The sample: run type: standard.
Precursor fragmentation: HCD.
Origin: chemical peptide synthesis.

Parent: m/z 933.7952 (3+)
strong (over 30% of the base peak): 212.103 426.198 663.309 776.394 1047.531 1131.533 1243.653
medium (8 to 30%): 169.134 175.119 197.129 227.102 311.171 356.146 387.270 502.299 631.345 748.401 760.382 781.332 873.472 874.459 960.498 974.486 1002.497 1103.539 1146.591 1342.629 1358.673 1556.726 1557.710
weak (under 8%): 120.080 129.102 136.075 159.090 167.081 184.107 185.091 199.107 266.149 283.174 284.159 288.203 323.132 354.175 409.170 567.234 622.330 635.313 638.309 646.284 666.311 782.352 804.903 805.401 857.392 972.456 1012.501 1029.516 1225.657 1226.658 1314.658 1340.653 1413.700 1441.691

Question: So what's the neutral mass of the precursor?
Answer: Neutral mass = 3 × (m/z − 1.00728) = 2798.364 Da.

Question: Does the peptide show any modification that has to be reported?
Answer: No, none to report.

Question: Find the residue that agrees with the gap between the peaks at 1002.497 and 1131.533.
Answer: The step is 129.036; glutamate (E) has residue mass 129.043 and matches it.

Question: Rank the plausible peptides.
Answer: DRVYEIPEEPNVDPVSSLEEDVIR - high

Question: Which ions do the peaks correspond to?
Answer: 1243.65 y11 | 663.31 b5 | 776.39 b6 | 1047.53 y9 | 1131.53 b9 | 426.20 int PNVD | 212.10 int PN | 1358.67 y12 | 1103.54 a9 | 356.15 int PEE | 760.38 y6 | 169.13 int PV-CO | 387.27 y3 | 1002.50 b8 | 960.50 y8 | 748.40 a6 | 227.10 int PE | 1556.73 b13 | 175.12 y1 | 1146.59 y10 | 873.47 y7 | 311.17 int PNV | 1342.63 b11 | 631.35 y5 | 502.30 y4 | 197.13 int PV | 635.31 a5 | 1029.52 y9-H2O | 622.33 y11(2+) | 199.11 int PE-CO | 284.16 int PVS | 1413.70 a12 | 354.18 b3-NH3 | 1441.69 b12 | 1226.66 y11-H2O+i | 1225.66 y11-H2O | 266.15 int PVS-H2O | 666.31 int PEEPNV | 184.11 int PN-CO | 136.08 immonium Y | 288.20 y2 | 646.28 b5-NH3 | 1340.65 y12-H2O | 1012.50 y18(2+)

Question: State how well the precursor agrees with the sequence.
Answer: The mass error is +1.0 ppm, as the calculated m/z is 933.7943.

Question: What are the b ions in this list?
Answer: b5, b6, b8, b9, b11, b12 and b13.

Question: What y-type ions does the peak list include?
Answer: y1, y2, y3, y4, y5, y6, y7, y8, y9, y10, y11, y12 and y18.